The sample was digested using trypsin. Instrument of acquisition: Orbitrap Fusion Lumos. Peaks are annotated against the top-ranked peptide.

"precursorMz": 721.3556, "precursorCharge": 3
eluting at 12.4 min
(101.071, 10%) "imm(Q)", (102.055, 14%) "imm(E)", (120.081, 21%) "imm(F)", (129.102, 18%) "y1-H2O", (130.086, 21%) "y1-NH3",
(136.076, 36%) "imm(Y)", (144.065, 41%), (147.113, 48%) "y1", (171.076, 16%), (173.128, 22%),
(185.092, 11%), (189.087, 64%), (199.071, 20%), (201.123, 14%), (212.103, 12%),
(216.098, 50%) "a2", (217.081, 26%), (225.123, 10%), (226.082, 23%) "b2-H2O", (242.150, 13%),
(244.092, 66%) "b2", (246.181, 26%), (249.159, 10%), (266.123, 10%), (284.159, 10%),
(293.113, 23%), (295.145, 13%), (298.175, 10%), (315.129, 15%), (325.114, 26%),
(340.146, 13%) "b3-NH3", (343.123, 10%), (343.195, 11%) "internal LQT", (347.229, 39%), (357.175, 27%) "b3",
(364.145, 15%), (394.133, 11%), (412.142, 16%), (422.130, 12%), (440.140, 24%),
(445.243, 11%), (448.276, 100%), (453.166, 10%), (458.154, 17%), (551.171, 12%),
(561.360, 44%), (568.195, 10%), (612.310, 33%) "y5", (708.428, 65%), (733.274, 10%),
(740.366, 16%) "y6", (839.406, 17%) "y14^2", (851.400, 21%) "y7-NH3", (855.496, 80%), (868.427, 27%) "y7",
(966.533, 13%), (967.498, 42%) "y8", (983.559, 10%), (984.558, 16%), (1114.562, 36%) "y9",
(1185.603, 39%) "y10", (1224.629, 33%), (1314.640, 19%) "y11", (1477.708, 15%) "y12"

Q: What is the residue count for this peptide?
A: It has 18 residues.

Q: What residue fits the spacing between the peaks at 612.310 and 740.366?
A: It works out to 128.056, which fits glutamine (Q) (residue mass 128.059).

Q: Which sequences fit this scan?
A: NELQTVYEAFVQQHQAEK, 99%

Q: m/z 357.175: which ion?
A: Ion: b3. m/z: 357.175. Corresponds to the first 3 residues (NEL), charge 1+.

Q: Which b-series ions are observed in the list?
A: b2 and b3.

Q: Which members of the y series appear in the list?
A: y1, y5, y6, y7, y8, y9, y10, y11, y12 and y14.